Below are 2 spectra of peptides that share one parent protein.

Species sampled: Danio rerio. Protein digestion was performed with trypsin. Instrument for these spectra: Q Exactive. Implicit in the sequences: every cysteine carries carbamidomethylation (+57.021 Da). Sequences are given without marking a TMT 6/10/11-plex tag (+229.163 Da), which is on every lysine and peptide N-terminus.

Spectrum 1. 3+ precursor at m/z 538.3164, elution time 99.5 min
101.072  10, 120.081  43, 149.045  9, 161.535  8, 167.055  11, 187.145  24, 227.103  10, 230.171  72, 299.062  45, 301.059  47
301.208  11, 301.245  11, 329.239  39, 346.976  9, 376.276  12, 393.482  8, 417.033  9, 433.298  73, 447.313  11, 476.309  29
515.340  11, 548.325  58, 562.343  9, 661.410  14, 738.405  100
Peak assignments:
376.276,y1
433.298,y2
548.325,y3
661.410,y4
329.239,b1
476.309,b2
738.405,b4
301.245,a1
120.081,imm F
230.171,cleaved tag
Candidates:
* VFFDITIDGK - firm

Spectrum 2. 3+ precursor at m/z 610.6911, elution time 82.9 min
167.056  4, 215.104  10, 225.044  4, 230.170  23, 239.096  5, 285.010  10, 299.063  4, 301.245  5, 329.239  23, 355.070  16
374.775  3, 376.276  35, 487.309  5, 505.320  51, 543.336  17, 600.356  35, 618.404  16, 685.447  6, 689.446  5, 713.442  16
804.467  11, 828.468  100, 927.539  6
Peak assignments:
376.276,y1
505.320,y2
618.404,y3
689.446,y4
804.467,y5
329.239,b1
543.336,b3
600.356,b4
713.442,b5
828.468,b6
927.539,b7
487.309,y2-H2O
301.245,a1
685.447,a5
215.104,internal VD
230.170,cleaved tag
Candidates:
* VVDGLDVVDAIEK - firm

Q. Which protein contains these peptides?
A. Peptidyl-prolyl cis-trans isomerase (ppiab, Q6PC53).

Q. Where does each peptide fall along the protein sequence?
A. VFFDITIDGK (6-15), VVDGLDVVDAIEK (132-144).

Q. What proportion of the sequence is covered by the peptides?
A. 14% coverage, from 23 of 164 residues.